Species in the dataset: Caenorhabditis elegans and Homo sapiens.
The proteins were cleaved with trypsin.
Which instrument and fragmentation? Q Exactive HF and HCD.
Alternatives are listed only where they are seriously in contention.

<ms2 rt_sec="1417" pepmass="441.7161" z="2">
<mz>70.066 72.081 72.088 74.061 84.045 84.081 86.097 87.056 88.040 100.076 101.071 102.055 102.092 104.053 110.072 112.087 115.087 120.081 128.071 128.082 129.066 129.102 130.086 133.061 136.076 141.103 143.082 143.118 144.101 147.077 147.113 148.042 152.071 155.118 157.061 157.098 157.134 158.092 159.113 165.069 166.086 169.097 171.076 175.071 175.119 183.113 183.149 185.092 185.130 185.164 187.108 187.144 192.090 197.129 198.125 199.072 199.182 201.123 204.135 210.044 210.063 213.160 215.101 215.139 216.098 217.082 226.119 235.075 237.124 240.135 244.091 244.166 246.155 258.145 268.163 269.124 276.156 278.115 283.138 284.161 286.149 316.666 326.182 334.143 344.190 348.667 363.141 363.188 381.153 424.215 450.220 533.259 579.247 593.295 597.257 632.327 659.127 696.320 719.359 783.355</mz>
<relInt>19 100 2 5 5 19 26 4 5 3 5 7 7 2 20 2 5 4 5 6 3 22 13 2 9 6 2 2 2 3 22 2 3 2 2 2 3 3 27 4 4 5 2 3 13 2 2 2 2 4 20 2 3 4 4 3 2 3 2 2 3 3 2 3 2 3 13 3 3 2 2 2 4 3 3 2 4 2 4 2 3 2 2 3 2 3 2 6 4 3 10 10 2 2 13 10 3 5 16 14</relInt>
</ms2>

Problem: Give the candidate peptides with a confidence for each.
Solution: VSVM[+15.9949]SSEK (99%)

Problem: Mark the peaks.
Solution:
ion	m/z
y1	147.113
y2	276.156
y3	363.188
y4	450.220
y5	597.257
y6	696.320
y6++	348.667
y7	783.355
b2	187.108
y1-H2O	129.102
y1-NH3	130.086
y2-H2O	258.145
y5-CH4SO	533.259
y5-H2O	579.247
y6-CH4SO	632.327
y6-CH4SO++	316.666
y7-CH4SO	719.359
b2-H2O	169.097
b3-H2O	268.163
a2	159.113
internal-SVM[+15.9949]	334.143
imm. V	72.081
imm. E-H2O	84.045
imm. K-NH3	84.081
imm. E	102.055
imm. M	104.053

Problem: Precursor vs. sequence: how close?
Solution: m/z calculated: 441.7155. Resulting error: +1.4 ppm.

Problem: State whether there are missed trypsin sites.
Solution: No.